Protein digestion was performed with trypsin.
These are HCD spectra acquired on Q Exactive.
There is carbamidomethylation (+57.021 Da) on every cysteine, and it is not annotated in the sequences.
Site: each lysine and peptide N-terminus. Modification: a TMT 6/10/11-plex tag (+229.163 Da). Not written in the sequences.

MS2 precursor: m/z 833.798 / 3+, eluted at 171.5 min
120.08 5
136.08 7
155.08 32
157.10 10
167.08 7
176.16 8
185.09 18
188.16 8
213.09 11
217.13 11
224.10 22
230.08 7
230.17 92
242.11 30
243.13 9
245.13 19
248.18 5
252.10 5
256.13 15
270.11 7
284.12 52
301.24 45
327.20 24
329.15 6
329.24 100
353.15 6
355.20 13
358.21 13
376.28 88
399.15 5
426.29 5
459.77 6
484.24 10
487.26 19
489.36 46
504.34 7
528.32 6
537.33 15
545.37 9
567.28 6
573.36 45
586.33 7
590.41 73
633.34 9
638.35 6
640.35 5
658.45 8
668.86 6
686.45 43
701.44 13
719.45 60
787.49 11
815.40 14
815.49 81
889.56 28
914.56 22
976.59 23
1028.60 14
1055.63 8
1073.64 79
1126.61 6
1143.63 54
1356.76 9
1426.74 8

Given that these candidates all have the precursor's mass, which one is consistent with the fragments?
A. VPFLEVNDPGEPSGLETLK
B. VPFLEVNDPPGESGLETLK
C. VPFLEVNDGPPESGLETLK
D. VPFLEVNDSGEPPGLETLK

It is A, VPFLEVNDPGEPSGLETLK. Matched fragment ions of the b and y series: 18 for A, 15 for B, 15 for C and 14 for D.

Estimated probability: 0.99
Annotated peaks: {"120.08": "Imm-F", "155.08": "internal-PG", "157.10": "internal-PS-CO", "167.08": "internal-PS-H2O", "185.09": "internal-PS", "213.09": "internal-DP", "217.13": "internal-PF-CO", "224.10": "internal-PSG-H2O", "230.08": "internal-ND", "230.17": "intact tag", "242.11": "internal-PSG", "243.13": "internal-LE", "245.13": "internal-PF", "270.11": "internal-DPG", "284.12": "internal-PGE", "301.24": "a1+", "329.15": "internal-VND", "329.24": "b1+", "355.20": "internal-PSGL", "358.21": "internal-PFL", "376.28": "y1+", "399.15": "internal-DPGE", "426.29": "b2+", "484.24": "internal-PSGLE", "487.26": "internal-PFLE", "489.36": "y2+", "528.32": "y8-H2O++", "537.33": "y8++", "545.37": "a3+", "573.36": "b3+", "586.33": "internal-PFLEV", "590.41": "y3+", "658.45": "a4+", "686.45": "b4+", "701.44": "y4-H2O+", "719.45": "y4+", "787.49": "a5+", "815.49": "b5+", "889.56": "y6+", "914.56": "b6+", "976.59": "y7+", "1028.60": "b7+", "1055.63": "y8-H2O+", "1073.64": "y8+", "1143.63": "b8+", "1356.76": "y11+", "1426.74": "b11+"}